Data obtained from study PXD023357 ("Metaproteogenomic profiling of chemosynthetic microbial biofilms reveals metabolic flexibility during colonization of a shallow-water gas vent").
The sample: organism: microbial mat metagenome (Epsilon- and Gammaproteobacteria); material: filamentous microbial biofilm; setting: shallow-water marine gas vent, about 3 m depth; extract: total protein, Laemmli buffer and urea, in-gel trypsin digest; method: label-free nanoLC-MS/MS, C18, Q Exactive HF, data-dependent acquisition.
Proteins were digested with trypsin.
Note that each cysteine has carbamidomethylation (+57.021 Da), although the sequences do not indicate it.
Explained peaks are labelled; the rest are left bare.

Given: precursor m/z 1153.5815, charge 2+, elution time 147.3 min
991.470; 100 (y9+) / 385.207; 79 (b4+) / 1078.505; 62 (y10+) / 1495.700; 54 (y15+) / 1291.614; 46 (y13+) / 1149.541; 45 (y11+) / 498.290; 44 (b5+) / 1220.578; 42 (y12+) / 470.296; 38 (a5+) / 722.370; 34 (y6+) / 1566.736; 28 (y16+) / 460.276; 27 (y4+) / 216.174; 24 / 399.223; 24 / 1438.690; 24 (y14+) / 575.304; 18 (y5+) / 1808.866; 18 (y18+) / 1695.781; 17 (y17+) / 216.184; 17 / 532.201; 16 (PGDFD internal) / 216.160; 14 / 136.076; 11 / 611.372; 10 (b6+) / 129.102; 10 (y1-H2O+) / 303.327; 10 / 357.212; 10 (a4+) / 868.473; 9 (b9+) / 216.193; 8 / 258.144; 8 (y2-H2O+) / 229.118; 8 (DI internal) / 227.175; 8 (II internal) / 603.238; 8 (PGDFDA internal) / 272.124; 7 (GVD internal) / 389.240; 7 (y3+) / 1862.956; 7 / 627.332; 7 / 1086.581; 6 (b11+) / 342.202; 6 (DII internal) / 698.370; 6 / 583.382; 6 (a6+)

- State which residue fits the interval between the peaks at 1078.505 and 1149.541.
  The gap amounts to 71.036; the matching residue is alanine (A) at residue mass 71.037.

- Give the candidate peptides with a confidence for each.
    LGVDIIEAGFAAASPGDFDAIEK [near certain, 99%]